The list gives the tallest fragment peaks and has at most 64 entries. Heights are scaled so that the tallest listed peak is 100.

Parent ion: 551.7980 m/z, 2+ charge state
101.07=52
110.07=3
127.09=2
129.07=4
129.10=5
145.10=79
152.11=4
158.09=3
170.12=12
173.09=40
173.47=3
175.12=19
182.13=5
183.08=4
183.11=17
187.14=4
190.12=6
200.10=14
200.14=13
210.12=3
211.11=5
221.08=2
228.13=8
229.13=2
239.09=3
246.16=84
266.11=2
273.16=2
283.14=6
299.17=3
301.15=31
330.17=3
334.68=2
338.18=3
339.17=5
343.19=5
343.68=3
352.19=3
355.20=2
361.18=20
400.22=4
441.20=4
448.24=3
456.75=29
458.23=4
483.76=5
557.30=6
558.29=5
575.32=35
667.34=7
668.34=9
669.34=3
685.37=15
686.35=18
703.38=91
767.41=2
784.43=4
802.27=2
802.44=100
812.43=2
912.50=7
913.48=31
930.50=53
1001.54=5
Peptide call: TAQVQK(+86.04)DAR
How sure: 90%
Chemical formula: C45H79N15O17
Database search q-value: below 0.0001
Neutral mass: 1101.581 Da
Annotated peaks: imm Q 101.07, a2 145.10, y1-17 158.09, b2 173.09, y1 175.12, int. AQ 200.10, int. QV-28 200.14, int. QV 228.13, y2-17 229.13, y2 246.16, a3 273.16, b3-18 283.14, int. AQV 299.17, b3 301.15, int. K(+86.04)D 330.17, y5-18^2 343.19, y5-17^2 343.68, y5^2 352.19, y3 361.18, b4 400.22, y7-18^2 456.75, int. QK(+86.04)D 458.23, y4-18 557.30, y4-17 558.29, y4 575.32, y5-18 685.37, y5-17 686.35, y5 703.38, y6-18 784.43, y6 802.44, y7-18 912.50, y7-17 913.48, y7 930.50, y8 1001.54

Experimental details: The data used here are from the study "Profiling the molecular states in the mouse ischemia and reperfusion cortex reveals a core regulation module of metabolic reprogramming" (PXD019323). Derived from Mus musculus. Proteolysis: trypsin. The instrument was Q Exactive Plus, and the fragmentation method was HCD.